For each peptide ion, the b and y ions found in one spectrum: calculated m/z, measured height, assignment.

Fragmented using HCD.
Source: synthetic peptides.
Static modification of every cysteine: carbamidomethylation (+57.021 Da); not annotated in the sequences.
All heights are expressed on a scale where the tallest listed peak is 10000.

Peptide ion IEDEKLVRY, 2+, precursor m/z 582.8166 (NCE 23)
182.081;2600 (y1),243.134;4900 (b2),338.182;3000 (y2),358.161;3000 (b3),404.240;1600 (y6²⁺),437.251;1899 (y3),461.753;9902 (y7²⁺),487.203;1899 (b4),492.280;6001 (b8²⁺),526.275;9399 (y8²⁺),
550.335;4099 (y4),615.298;800 (b5),678.430;3701 (y5),728.383;1500 (b6),807.472;3701 (y6),827.451;1400 (b7),922.499;10000 (y7),1051.542;2200 (y8)

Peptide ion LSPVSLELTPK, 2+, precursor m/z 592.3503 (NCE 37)
147.113;700 (y1),201.123;2000 (b2),244.166;6001 (y2),298.176;200 (b3),345.213;1801 (y3),397.245;500 (b4),458.297;700 (y4),492.292;2600 (y9²⁺),587.340;1000 (y5),700.424;1200 (y6),
726.403;100 (b7),787.456;10000 (y7),886.524;3201 (y8),983.577;1801 (y9),1070.609;300 (y10)

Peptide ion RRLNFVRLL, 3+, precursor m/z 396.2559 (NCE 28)
132.102;5171 (y1),157.108;1379 (b2²⁺),213.650;172 (b3²⁺),245.186;1379 (y2),250.681;172 (y4²⁺),270.672;1379 (b4²⁺),324.216;1035 (y5²⁺),344.206;2932 (b5²⁺),393.740;3447 (b6²⁺),401.287;10000 (y3),
426.294;517 (b3),437.779;345 (y7²⁺),471.791;517 (b7²⁺),500.355;9136 (y4),515.830;862 (y8²⁺),647.424;3965 (y5),761.467;1724 (y6),874.551;1207 (y7)

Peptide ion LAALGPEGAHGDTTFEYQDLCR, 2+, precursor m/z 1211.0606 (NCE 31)
175.119;1801 (y1),185.128;2300 (b2),256.166;3999 (b3),335.150;1000 (y2),448.234;3999 (y3),563.261;1200 (y4),691.319;1600 (y5),709.388;700 (b8),780.425;800 (b9),821.352;2900 (y13²⁺),
854.383;2700 (y6),856.870;400 (y14²⁺),885.381;2000 (y15²⁺),917.484;2700 (b10),974.505;500 (b11),983.425;1700 (y7),998.429;7100 (y17²⁺),1026.939;10000 (y18²⁺),1083.481;4800 (y19²⁺),1089.532;1300 (b12),
1119.000;3101 (y20²⁺),1130.494;1300 (y8),1154.519;1200 (y21²⁺),1190.580;500 (b13),1231.541;900 (y9),1332.589;3000 (y10),1438.696;500 (b15),1447.616;1400 (y11),1504.637;6001 (y12),1567.739;500 (b16),
1641.696;4299 (y13),1712.733;1000 (y14),1769.755;1801 (y15),1995.850;600 (y17)

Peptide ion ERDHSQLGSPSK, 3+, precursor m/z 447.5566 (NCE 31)
147.113;6299 (y1),234.145;2900 (y2),269.622;7300 (b4²⁺),313.138;4099 (b5²⁺),331.198;5498 (y3),377.167;9702 (b6²⁺),401.178;2400 (b3),418.230;2600 (y4),433.709;1400 (b7²⁺),462.220;4399 (b8²⁺),
475.251;8301 (y5),505.736;3401 (b9²⁺),538.237;8198 (b4),588.335;10000 (y6),597.779;2000 (b11²⁺),625.269;3000 (b5),753.327;1600 (b6),803.426;1700 (y8),1010.465;2100 (b9)

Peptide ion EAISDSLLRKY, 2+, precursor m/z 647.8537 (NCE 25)
182.081;900 (y1),201.087;7598 (b2),310.176;1899 (y2),314.171;2800 (b3),390.242;700 (y6²⁺),401.203;900 (b4),447.756;400 (y7²⁺),466.277;2800 (y3),491.272;4500 (y8²⁺),493.269;200 (b9²⁺),
516.230;1300 (b5),547.814;10000 (y9²⁺),557.317;2300 (b10²⁺),579.361;2400 (y4),583.332;3501 (y10²⁺),603.262;600 (b6),692.445;1300 (y5),716.346;600 (b7),779.477;4800 (y6),894.504;2900 (y7),
981.536;9399 (y8),985.531;1300 (b9),1094.620;1700 (y9),1113.626;300 (b10)

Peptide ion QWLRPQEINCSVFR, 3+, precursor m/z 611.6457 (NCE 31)
175.119;1700 (y1),315.145;200 (b2),322.187;1300 (y2),334.663;700 (y5²⁺),391.684;200 (y6²⁺),421.256;1100 (y3),469.746;300 (b7²⁺),508.288;3301 (y4),625.303;1100 (y10²⁺),668.318;4299 (y5),
681.383;200 (b5),703.354;3501 (y11²⁺),759.896;10000 (y12²⁺),782.361;8599 (y6),852.936;3799 (y13²⁺),895.445;1600 (y7),938.484;900 (b7),1024.488;800 (y8),1051.568;300 (b8),1152.547;200 (y9),
1249.599;300 (y10)

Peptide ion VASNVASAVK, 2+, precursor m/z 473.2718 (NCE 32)
147.113;3999 (y1),171.113;5898 (b2),246.181;600 (y2),258.145;1100 (b3),317.218;700 (y3),344.703;300 (y7²⁺),372.188;1200 (b4),404.250;2000 (y4),475.287;4299 (y5),574.356;2000 (y6),
629.325;300 (b7),688.399;1700 (y7),775.431;10000 (y8),799.431;300 (b9),846.468;5000 (y9)

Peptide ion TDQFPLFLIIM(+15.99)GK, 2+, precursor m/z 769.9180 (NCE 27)
204.134;400 (y2),217.082;900 (b2),345.140;5698 (b3),351.170;700 (y3),464.254;600 (y4),492.209;2600 (b4),524.317;1100 (y9²⁺),577.338;1000 (y5),589.262;200 (b5),597.851;600 (y10²⁺),
661.881;100 (y11²⁺),690.422;1000 (y6),702.346;200 (b6),837.490;1100 (y7),849.414;200 (b7),950.574;500 (y8),962.498;200 (b8),1047.627;10000 (y9),1075.582;200 (b9),1194.696;1300 (y10),
1322.754;100 (y11)

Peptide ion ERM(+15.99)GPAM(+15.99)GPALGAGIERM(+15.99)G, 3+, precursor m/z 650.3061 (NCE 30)
223.075;200 (y2),286.151;300 (b2),329.652;200 (b6²⁺),375.184;300 (y7²⁺),379.176;500 (y3),403.170;500 (b7²⁺),431.681;1700 (b8²⁺),433.186;200 (b3),460.237;400 (y9²⁺),480.207;1500 (b9²⁺),
490.208;400 (b4),508.218;1700 (y4),515.726;3301 (b10²⁺),544.282;900 (y11²⁺),572.268;1400 (b11²⁺),600.779;1100 (b12²⁺),621.302;800 (y5),636.297;400 (b13²⁺),658.298;1100 (b6),664.808;200 (b14²⁺),
678.324;4199 (y6),730.355;100 (y15²⁺),749.361;2200 (y7),805.333;1300 (b7),806.383;10000 (y8),862.355;2000 (b8),919.467;1899 (y9),990.504;600 (y10),1030.444;1300 (b10),1087.556;400 (y11),
1143.529;200 (b11),1144.578;500 (y12)

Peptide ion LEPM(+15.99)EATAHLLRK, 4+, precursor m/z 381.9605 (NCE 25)
147.113;1526 (y1),243.134;3220 (b2),265.195;170 (y4²⁺),303.214;339 (y2),333.724;3899 (y5²⁺),340.187;1187 (b3),369.243;1694 (y6²⁺),416.298;1864 (y3),419.767;10000 (y7²⁺),428.236;8135 (y11³⁺),
455.285;4746 (y8²⁺),487.222;1356 (b4),519.806;2542 (y9²⁺),529.382;3220 (y4),593.324;1017 (y10²⁺),616.265;1694 (b5),666.441;1017 (y5)

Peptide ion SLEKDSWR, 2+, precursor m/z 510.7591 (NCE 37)
175.119;2100 (y1),201.123;3701 (b2),330.166;300 (b3),346.180;1200 (y5²⁺),361.198;800 (y2),410.701;300 (y6²⁺),448.230;6499 (y3),467.243;600 (y7²⁺),563.257;7002 (y4),573.288;300 (b5),
691.352;7202 (y5),820.395;10000 (y6),933.479;300 (y7)

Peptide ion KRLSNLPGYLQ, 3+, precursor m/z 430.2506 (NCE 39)
147.076;10000 (y1),260.160;769 (y2),285.203;256 (b2),356.727;513 (b6²⁺),433.764;513 (b8²⁺),599.362;1025 (b5),712.446;1154 (b6),866.521;1410 (b8),1029.584;385 (b9)

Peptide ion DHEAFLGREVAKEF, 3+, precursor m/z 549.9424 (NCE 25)
166.086;5000 (y1),253.093;8335 (b2),382.136;1666 (b3),633.846;5000 (y11²⁺),677.349;1666 (b12²⁺),698.367;10000 (y12²⁺)